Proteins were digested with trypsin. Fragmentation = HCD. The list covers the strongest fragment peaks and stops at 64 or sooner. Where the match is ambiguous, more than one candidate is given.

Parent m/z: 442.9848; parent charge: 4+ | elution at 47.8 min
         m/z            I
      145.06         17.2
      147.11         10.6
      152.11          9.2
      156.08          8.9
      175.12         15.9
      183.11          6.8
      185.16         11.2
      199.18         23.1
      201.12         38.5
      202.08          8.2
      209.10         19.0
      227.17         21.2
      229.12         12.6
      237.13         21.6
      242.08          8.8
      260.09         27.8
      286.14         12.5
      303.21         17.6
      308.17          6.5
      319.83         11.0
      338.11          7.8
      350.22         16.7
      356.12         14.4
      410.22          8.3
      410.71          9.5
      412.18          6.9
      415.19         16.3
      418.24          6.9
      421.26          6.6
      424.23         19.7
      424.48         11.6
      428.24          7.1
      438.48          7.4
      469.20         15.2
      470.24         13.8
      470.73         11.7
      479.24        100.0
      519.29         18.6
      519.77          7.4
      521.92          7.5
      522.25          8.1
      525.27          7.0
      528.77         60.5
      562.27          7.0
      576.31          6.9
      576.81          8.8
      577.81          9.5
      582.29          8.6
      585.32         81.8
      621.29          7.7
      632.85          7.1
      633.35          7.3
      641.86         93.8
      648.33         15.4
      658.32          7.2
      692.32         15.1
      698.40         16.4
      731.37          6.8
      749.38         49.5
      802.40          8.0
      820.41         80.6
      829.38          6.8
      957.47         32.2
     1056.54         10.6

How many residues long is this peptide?
It has 17 residues.

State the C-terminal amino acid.
Lysine (K)

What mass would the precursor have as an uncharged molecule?
1767.910 Da, found by subtracting 1.00728 from the m/z and multiplying the difference by 4.

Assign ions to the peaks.
y1 (147.11) | y2 (303.21) | y2(2+) (152.11) | y3 (418.24) | y4 (519.29) | y5 (648.33) | y6 (749.38) | y7 (820.41) | y7(2+) (410.71) | y8 (957.47) | y8(2+) (479.24) | y8(3+) (319.83) | y9 (1056.54) | y9(2+) (528.77) | y10(2+) (585.32) | y11(2+) (641.86) | y11(3+) (428.24) | y12(2+) (698.40) | b3 (202.08) | y6-18 (731.37) | y7-18 (802.40) | y9-18(2+) (519.77) | y10-18(2+) (576.31) | y11-18(2+) (632.85) | y11-17(2+) (633.35) | b5-18 (356.12) | b6-18 (469.20) | b7-18 (582.29) | precursor-18(4+) (438.48) | int. GS (145.06) | int. IL-28 (199.18) | int. DI-28 (201.12) | int. HA (209.10) | int. IL (227.17) | int. DI (229.12) | int. VH (237.13) | int. SGD-18 (242.08) | int. SGD (260.09) | int. GDI (286.14) | int. VHA (308.17) | int. LVH (350.22) | int. LVHA (421.26) | y10-18(2+) isotope (576.81)

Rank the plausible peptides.
GGSGDILLVHATETDRK
Confidence in the match: 0.99
Close rivals: nothing close

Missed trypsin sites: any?
1 (after R16).

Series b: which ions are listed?
b3.

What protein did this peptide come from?
Rap guanine nucleotide exchange factor 1 (RAPGEF1, Q13905), residues 694 to 710.

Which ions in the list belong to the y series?
y1, y2, y3, y4, y5, y6, y7, y8, y9, y10, y11 and y12.